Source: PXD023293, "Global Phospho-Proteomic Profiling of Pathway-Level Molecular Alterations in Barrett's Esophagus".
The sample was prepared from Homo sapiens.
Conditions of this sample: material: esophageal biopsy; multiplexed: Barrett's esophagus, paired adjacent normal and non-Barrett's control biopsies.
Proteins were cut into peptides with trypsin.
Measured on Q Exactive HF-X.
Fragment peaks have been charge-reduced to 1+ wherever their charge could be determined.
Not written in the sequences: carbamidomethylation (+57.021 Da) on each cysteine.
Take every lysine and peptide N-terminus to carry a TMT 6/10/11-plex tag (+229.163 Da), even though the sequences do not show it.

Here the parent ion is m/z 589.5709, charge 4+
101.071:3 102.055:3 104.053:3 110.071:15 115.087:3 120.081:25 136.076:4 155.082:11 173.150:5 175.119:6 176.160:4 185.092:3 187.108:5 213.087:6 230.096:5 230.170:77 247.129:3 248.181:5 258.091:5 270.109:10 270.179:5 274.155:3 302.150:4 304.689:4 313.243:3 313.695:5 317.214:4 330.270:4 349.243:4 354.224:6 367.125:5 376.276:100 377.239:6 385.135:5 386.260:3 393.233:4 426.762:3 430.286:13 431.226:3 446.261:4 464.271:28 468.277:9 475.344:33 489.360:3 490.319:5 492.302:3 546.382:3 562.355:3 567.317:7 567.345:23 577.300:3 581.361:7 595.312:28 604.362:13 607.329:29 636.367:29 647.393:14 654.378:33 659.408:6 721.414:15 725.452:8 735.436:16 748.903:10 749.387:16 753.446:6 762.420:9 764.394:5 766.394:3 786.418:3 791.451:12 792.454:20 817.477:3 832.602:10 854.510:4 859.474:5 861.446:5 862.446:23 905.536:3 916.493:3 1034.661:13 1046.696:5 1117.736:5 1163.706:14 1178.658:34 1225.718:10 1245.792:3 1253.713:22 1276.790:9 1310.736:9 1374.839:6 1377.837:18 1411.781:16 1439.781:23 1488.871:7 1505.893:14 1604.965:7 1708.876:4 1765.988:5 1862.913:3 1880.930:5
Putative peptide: FSMPGFKGEGPDGDVK (almost certain, 99%)
Modifications: only the fixed ones | Molecular formula: C98[13C]12H170N21[15N]3O30S | Theoretical neutral mass: 2354.2549 Da | Mass error: -0.2 ppm | Matched intensity: 48% | Protein's organism: Homo sapiens | Neutral mass: 2354.254 Da
Explained peaks: [(102.055, "imm E"), (104.053, "imm M"), (120.081, "imm F"), (230.170, "tag ion"), (270.109, "int. GPD"), (302.150, "int. PGF"), (349.243, "a1"), (376.276, "y1"), (377.239, "b1"), (385.135, "int. PDGD"), (446.261, "b2-H2O"), (464.271, "b2"), (475.344, "y2"), (562.355, "int. GFK"), (567.317, "a3"), (577.300, "b3-H2O"), (595.312, "b3"), (647.393, "y4"), (659.408, "int. PGFK"), (721.414, "y10-H2O^2"), (748.903, "b10^2"), (749.387, "b5"), (762.420, "y5"), (859.474, "y6"), (916.493, "y7"), (1225.718, "a7"), (1253.713, "b7"), (1310.736, "b8"), (1411.781, "a9"), (1439.781, "b9"), (1708.876, "b12"), (1862.913, "b14-H2O"), (1880.930, "b14")]